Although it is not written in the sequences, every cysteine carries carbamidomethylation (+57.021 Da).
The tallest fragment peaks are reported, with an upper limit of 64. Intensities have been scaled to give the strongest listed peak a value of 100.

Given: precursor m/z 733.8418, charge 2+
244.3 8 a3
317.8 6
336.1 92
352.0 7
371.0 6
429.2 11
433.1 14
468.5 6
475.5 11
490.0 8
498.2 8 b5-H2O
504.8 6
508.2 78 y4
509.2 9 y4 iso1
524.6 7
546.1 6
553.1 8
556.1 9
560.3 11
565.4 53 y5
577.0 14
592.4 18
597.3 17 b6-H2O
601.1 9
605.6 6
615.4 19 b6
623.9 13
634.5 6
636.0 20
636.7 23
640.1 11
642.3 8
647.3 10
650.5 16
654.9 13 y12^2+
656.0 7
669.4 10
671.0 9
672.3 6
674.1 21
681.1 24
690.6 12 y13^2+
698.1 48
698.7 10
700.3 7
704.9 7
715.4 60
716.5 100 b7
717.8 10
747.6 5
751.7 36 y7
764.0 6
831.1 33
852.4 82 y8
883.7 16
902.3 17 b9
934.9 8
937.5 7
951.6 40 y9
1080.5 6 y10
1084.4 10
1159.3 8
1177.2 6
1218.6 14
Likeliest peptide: SALDEVTDAGAFDR
Assignment confidence: secure, 99%
PTMs: none | Calculated mass: 1465.6685 Da | Bonds covered: 8 of 13 | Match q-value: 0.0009 | Precursor neutral mass: 1465.669 Da

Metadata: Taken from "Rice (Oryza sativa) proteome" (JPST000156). Organism(s): Oryza sativa. The sample: material: undifferentiated cultured cells; extract: tryptic digest; fraction: SCX fraction 2. Digestion protease: trypsin. Which instrument? LTQ Orbitrap. Expect fragment mass errors of up to 0.5 m/z.